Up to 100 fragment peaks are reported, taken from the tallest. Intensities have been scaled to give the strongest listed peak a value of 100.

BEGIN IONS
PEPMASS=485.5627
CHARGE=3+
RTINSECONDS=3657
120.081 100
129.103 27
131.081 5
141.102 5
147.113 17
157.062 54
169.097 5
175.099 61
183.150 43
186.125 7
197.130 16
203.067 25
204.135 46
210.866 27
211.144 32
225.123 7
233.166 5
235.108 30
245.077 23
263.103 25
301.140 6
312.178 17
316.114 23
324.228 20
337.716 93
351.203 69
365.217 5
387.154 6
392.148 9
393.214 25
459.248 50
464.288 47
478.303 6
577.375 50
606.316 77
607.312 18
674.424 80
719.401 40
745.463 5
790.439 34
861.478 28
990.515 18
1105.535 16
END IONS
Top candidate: SDFDEAALFFHR - 0.99
Elemental formula: C67H91N17O20 | Theoretical neutral mass: 1453.6626 Da | Explained intensity: 34% | Bonds covered: 9 of 11 | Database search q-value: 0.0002 | Protein: MaeB, NADP-dependent malic enzyme (maeB, Q57DB2) | Location: 12-23 | Taxon: Brucella abortus
Assignments:
120.081: immonium F
203.067: b2
312.178: y2
316.114: int DEA
387.154: int DEAA
392.148: int FDE
459.248: y3
606.316: y4
719.401: y5
790.439: y6
861.478: y7
990.515: y8
1105.535: y9

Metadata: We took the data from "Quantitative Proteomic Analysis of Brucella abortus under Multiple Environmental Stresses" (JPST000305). Species: Brucella abortus. The sample: strain: 104-M; material: cells. Digest: trypsin. Spectra from Q Exactive.